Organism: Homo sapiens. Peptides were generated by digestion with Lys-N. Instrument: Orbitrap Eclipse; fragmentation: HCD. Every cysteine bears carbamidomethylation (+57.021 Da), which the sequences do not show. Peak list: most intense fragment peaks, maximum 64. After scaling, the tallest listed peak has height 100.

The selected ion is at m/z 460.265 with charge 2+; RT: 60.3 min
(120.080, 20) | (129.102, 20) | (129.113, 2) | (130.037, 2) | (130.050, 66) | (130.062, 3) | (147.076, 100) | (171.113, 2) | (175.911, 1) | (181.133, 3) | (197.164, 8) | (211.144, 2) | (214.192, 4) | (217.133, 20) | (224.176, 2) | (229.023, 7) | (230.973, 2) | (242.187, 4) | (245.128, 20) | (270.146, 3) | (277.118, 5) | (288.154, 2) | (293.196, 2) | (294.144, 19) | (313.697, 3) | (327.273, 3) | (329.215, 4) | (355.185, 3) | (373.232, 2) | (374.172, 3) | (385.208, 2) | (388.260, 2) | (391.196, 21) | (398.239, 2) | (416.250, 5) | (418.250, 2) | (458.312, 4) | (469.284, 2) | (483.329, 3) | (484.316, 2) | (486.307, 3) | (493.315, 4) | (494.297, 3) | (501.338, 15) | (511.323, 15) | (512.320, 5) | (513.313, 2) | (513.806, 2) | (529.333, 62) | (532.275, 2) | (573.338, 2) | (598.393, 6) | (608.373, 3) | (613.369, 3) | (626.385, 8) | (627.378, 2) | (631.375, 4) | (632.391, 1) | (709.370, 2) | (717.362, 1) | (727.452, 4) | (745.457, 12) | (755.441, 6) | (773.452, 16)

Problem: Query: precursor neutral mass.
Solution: 918.515 Da = 2 × (m/z − 1.00728).

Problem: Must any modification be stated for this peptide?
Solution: No, none to report.

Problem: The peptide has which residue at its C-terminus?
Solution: Glutamine (Q).

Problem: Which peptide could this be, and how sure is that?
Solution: KLSSLPFQ
Estimated confidence: 99%
Could also be: nothing close

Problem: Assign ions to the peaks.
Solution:
120.080,imm(F)
130.050,y1-NH3
147.076,y1
211.144,LP internal
214.192,a2
217.133,PF-CO internal
224.176,b2-H2O
242.187,b2
245.128,PF internal
270.146,LSS-H2O internal
277.118,y2-NH3
288.154,LSS internal
294.144,y2
313.697,b6++
329.215,b3
374.172,y3-NH3
385.208,SSLP internal
391.196,y3
398.239,b4-H2O
416.250,b4
501.338,a5
511.323,b5-H2O
529.333,b5
598.393,a6
608.373,b6-H2O
626.385,b6
745.457,a7
755.441,b7-H2O
773.452,b7

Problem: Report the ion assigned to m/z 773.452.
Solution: Assignment for m/z 773.452: b7, i.e. the first 7 residues (KLSSLPF), charge 1+.

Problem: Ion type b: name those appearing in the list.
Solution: b2, b3, b4, b5, b6 and b7.

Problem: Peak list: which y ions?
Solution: y1, y2 and y3.

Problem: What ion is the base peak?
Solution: m/z 147.076 is assigned as y1, that is, the last residue (Q), charge 1+.